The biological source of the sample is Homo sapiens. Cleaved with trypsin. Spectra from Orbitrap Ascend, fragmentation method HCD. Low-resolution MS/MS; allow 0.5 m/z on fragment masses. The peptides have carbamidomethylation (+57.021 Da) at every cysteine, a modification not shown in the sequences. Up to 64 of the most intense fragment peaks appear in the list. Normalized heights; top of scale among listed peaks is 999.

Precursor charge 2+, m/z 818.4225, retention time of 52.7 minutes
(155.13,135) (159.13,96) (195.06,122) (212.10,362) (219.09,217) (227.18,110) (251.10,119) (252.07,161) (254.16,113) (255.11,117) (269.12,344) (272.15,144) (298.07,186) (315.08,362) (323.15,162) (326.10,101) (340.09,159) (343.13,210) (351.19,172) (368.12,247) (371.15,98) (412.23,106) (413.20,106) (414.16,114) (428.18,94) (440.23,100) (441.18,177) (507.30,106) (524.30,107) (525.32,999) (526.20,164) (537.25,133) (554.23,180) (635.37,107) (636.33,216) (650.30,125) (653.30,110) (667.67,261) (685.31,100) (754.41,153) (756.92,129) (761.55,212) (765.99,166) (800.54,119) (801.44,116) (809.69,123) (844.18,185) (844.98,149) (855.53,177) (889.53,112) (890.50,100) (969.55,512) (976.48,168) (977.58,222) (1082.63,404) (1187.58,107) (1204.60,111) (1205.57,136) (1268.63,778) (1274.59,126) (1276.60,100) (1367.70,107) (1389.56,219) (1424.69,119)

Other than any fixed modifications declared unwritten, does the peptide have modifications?
Yes, the following: a heavy SILAC label on K14.

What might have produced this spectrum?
{"NPGVWLNTTQPLCK(+8.01)": "99%"}

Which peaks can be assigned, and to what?
525.32 y4; 1268.63 y10; 969.55 y8; 1082.63 y9; 315.08 y2; 212.10 b2; 269.12 b3; 368.12 b4; 636.33 y5-NH3; 761.55 y13^2+; 298.07 y2-NH3; 554.23 b5; 855.53 y7; 351.19 b4-NH3; 252.07 b3-NH3; 340.09 a4; 754.41 y6; 155.13 y1; 537.25 b5-NH3; 650.30 b6-NH3; 809.69 precursor-H2O^2+; 195.06 b2-NH3; 1424.69 y12; 251.10 b3-H2O; 653.30 y5; 1367.70 y11; 507.30 y4-H2O; 159.13 immonium W; 428.18 y3

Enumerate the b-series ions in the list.
b2, b3, b4 and b5.